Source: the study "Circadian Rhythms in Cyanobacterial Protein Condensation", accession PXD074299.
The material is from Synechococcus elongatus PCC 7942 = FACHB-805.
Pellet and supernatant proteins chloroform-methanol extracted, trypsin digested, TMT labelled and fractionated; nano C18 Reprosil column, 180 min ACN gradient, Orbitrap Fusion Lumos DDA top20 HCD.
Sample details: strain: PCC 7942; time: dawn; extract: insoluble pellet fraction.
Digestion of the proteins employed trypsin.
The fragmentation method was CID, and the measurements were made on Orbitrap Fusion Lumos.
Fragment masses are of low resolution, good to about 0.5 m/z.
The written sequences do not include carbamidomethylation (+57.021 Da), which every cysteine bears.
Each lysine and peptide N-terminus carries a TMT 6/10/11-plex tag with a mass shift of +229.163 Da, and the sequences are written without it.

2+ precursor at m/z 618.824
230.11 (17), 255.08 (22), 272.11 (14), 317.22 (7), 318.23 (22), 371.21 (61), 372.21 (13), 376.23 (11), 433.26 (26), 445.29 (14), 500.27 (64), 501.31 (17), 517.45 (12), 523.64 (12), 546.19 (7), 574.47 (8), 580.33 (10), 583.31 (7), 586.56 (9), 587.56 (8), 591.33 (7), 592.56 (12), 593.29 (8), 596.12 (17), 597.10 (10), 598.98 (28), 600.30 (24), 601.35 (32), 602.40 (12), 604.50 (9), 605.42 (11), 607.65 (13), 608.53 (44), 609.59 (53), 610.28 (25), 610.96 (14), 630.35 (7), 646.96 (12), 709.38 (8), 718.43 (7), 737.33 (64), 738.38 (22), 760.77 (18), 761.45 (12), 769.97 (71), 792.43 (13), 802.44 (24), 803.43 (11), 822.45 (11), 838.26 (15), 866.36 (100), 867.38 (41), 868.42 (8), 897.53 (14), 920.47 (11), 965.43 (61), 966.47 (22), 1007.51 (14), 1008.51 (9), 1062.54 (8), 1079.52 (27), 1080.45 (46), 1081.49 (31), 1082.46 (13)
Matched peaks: 272.11 -> y2; 371.21 -> y3; 500.27 -> y4; 792.43 -> y6; 920.47 -> y7; 317.22 -> b1; 445.29 -> b2; 737.33 -> b4; 866.36 -> b5; 965.43 -> b6; 1062.54 -> b7; 255.08 -> y2-NH3; 591.33 -> b3-NH3; 580.33 -> a3; 709.38 -> a4; 609.59 -> prec-H2O(2+); 372.21 -> y3 iso1; 501.31 -> y4 iso1; 738.38 -> b4 iso1; 867.38 -> b5 iso1; 966.47 -> b6 iso1
Match: SQYEEVPR, 99%
PTMs: only the fixed ones
Formula: C51[13C]4H86N13[15N]O18
Calculated monoisotopic mass: 1235.6349 Da
Bond coverage: 6 of 7
Organism: Synechococcus elongatus
Measured neutral mass: 1235.633 Da
Specificity: one end was not made by the enzyme